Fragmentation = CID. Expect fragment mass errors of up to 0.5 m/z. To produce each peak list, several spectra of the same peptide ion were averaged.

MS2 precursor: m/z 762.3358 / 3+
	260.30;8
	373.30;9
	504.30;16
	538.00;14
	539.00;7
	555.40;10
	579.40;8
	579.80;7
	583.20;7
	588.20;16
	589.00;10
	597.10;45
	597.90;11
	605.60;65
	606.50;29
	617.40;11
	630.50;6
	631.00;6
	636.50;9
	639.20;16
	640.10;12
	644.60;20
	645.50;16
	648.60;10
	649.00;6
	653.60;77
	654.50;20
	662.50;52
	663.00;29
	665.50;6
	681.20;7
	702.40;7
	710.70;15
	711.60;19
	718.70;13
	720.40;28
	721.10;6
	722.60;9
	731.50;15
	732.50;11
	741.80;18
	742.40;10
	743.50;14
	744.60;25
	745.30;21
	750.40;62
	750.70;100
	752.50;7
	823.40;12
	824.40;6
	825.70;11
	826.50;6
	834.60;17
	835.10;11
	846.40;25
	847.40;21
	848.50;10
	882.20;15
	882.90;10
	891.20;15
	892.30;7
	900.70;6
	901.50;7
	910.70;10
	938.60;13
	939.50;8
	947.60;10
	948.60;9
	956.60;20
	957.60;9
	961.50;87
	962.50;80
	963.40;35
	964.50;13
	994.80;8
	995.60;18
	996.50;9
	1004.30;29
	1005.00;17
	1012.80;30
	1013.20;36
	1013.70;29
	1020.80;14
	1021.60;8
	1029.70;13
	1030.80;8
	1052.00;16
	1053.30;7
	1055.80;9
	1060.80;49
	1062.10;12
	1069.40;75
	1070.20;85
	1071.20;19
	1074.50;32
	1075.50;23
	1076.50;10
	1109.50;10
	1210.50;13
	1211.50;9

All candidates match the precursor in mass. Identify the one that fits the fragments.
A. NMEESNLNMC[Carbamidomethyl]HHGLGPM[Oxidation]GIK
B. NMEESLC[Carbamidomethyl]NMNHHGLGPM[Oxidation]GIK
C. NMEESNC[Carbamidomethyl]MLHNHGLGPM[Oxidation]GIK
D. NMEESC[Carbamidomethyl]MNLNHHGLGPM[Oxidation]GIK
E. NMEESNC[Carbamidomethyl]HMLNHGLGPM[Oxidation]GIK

Answer D: NMEESC[Carbamidomethyl]MNLNHHGLGPM[Oxidation]GIK. Matched b and y ion counts: 11 for A, 15 for B, 15 for C, 17 for D and 11 for E.

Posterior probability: 0.99
Fragment assignments: y2 260.30; y7 731.50; y13++ 702.40; y18++ 1020.80; b4 504.30; b7 882.20; b9 1109.50; b14++ 834.60; b18++ 1013.20; b19++ 1070.20